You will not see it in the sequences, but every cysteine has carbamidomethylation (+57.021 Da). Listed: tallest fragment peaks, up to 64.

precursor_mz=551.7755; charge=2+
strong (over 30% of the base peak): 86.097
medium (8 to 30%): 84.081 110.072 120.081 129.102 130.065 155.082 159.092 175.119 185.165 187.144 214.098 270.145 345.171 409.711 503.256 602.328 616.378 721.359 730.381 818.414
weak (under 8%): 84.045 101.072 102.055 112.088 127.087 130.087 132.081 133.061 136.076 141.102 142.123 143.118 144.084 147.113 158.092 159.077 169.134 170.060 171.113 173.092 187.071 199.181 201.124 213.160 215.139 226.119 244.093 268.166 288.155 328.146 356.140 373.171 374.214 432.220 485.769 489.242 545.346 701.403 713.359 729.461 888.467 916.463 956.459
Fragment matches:
- 175.12: y1
- 432.22: y4
- 503.26: y5
- 602.33: y6
- 730.38: y7
- 916.46: y8
- 373.17: b2
- 158.09: y1-NH3
- 713.36: y7-NH3
- 345.17: a2
- 84.05: Imm-Q-NH3
- 101.07: Imm-Q
- 112.09: Imm-R-NH3
- 159.09: Imm-W
Hits:
- WWQVAAADR	very high, 99%
Mods: none; Mass error: +0.8 ppm; Share of listed intensity explained: 27%; Bond coverage: 6 of 8; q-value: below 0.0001; Organism: Myxococcus xanthus; Precursor neutral mass: 1101.536 Da

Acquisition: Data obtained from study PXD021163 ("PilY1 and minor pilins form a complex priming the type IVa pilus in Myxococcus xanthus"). The sample comes from Myxococcus xanthus DK 1622. Experimental condition: strain: DK1622 derivative. Proteins were proteolysed with trypsin. Run on Q Exactive.